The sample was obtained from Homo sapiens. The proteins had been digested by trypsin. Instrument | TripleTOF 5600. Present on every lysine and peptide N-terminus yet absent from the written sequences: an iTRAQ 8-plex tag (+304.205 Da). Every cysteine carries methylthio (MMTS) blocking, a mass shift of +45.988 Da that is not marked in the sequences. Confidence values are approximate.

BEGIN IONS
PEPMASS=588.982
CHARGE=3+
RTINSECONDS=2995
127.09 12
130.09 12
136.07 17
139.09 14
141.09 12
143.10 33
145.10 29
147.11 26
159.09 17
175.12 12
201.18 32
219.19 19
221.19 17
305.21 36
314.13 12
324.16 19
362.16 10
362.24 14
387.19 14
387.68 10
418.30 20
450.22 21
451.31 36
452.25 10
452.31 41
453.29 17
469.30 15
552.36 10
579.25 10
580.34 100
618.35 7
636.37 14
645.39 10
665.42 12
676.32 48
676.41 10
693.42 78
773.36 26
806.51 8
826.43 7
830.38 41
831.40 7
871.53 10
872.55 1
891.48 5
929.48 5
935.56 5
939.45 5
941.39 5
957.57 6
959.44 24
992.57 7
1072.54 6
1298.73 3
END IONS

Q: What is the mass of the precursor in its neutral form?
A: The neutral mass is 1763.924 Da, from (m/z − 1.00728) × 3.

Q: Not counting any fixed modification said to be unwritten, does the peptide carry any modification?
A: Nope.

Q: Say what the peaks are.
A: y1 (175.12); y4 (450.22); y5 (579.25); y6 (676.32); y7 (773.36); y7(2+) (387.19); y8 (830.38); y9 (959.44); b2 (580.34); b3 (693.42); b4 (806.51); b5 (935.56); b6 (992.57); a2 (552.36); a3 (665.42); internal-PES (314.13); internal-PPE (324.16); tag ion (305.21)

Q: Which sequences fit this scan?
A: FQLLEGPPESMGR - very high

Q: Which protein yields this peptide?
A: Rab GDP dissociation inhibitor alpha (GDI1, P31150), residues 56 to 68.

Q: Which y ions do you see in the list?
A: y1, y4, y5, y6, y7, y8 and y9.